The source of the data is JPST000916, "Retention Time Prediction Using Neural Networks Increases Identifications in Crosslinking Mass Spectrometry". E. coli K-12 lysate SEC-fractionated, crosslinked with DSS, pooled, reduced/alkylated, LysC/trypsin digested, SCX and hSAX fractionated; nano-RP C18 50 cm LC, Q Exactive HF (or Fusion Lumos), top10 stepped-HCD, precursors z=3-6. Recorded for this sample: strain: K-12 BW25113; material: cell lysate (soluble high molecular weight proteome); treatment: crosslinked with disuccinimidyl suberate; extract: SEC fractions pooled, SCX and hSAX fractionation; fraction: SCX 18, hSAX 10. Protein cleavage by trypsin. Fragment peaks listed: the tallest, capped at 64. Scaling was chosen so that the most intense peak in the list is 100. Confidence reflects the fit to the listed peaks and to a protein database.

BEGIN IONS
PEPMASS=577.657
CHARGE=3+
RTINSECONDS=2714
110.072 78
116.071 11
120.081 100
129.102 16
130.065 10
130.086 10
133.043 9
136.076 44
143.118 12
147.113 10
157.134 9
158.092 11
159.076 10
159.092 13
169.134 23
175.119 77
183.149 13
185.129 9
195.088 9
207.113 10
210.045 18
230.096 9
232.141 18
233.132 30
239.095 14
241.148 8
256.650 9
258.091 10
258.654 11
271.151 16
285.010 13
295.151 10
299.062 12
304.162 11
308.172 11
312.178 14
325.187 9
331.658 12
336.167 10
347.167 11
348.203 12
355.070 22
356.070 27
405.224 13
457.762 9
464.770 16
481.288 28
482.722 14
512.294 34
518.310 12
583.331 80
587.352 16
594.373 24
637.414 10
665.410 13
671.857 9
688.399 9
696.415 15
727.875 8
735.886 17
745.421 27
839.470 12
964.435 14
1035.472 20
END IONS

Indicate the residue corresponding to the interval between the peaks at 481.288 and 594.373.
A residue mass of 113.084, that of leucine or isoleucine (L/I), matches the observed gap of 113.085.

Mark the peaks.
175.12 is y1 +R, 587.35 is y5, 688.40 is y6 +T, 745.42 is y7 +G, 271.15 is b2 +RN, 481.29 is b4 +PL, 241.15 is b4++, 594.37 is b5 +L, 665.41 is b6 +A, 839.47 is b8 +SS, 158.09 is y1-NH3, 232.14 is b4-H2O++, 637.41 is a6, 325.19 is int NPL, 120.08 is imm. F

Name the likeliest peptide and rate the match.
RNPLLASSFGTGELIR
Confidence: 0.99
Not ruled out: -

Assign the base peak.
m/z 120.081 corresponds to imm. F, i.e. the immonium ion of phenylalanine.